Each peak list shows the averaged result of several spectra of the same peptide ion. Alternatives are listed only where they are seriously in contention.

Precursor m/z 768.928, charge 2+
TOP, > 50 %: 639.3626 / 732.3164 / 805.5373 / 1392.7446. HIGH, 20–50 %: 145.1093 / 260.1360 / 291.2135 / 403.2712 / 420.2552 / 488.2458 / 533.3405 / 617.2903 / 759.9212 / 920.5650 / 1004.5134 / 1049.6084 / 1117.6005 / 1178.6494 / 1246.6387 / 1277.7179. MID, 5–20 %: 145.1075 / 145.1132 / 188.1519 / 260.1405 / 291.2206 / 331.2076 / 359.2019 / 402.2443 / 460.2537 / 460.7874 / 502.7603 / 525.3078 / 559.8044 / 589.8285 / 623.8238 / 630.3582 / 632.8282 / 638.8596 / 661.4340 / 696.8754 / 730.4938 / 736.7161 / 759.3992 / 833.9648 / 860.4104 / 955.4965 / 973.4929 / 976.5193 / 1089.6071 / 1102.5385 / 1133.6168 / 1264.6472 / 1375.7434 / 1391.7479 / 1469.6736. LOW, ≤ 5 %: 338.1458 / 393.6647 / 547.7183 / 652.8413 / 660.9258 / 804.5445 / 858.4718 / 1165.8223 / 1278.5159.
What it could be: {"[iTRAQ4plex]-DVEEDK[iTRAQ4plex]IEK[iTRAQ4plex]": "99%"}
Modifications: an iTRAQ 4-plex tag on the N-terminus, an iTRAQ 4-plex tag on K6 and an iTRAQ 4-plex tag on K9; Formula: C58[13C]9H113N14[15N]3O23; Calculated monoisotopic mass: 1535.8408 Da; Explained intensity: 67%; Backbone bonds with an ion: 8 of 8
Marked peaks:
639.3626 → y8^2+
732.3164 → b5
805.5373 → y4
759.9212 → parent-H2O^2+
1049.6084 → y6
488.2458 → b3
291.2135 → y1
920.5650 → y5
1004.5134 → b6
1277.7179 → y8
1246.6387 → b8
1178.6494 → y7
1117.6005 → b7
260.1360 → b1
420.2552 → y2
617.2903 → b4
403.2712 → y4^2+
145.1093 → cleaved tag
533.3405 → y3
623.8238 → b8^2+
359.2019 → b2
525.3078 → y6^2+
589.8285 → y7^2+
402.2443 → y2-H2O
331.2076 → a2
460.2537 → a3
460.7874 → y5^2+
630.3582 → y8-H2O^2+
502.7603 → b6^2+
976.5193 → a6
1089.6071 → a7

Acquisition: The sample analysed here came from Plasmodium falciparum. Fragment ions were generated by HCD.